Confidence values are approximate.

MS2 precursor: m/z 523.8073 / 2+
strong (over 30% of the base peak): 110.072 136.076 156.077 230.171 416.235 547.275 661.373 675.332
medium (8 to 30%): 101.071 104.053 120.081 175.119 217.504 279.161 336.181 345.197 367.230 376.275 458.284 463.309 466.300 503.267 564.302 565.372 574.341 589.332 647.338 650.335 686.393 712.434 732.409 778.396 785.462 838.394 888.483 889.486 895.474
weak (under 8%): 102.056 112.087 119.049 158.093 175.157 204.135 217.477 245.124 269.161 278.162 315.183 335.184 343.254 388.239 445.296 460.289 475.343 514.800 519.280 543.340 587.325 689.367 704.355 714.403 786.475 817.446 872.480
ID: (+229.16)-IDEVVSR
Estimated probability: 0.90
Calculated monoisotopic mass: 1045.5971 Da
Mass error: +2.8 ppm
Bond coverage: 6 of 6
From protein: RNA demethylase ALKBH5 (Alkbh5, D3ZKD3)
Protein's organism: Rattus norvegicus
Order not fixed by the main ion series: none
Marked peaks:
y1 175.119
y4 460.289
y5 589.332
y6 704.355
b1 343.254
b2 458.284
b3 587.325
b4 686.393
b5 785.462
y1-NH3 158.093
y2-NH3 245.124
prec-H2O^2 514.800
immonium E 102.056
immonium R-NH3 112.087
cleaved tag 230.171

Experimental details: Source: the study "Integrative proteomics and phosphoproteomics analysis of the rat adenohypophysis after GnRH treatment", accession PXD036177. Biological source: Rattus norvegicus. Recorded for this sample: material: adenohypophysis; multiplexed conditions: negative control and GnRH (gonadorelin) treated. The sample was digested using trypsin. MS2 spectra: HCD, acquired on Q Exactive HF.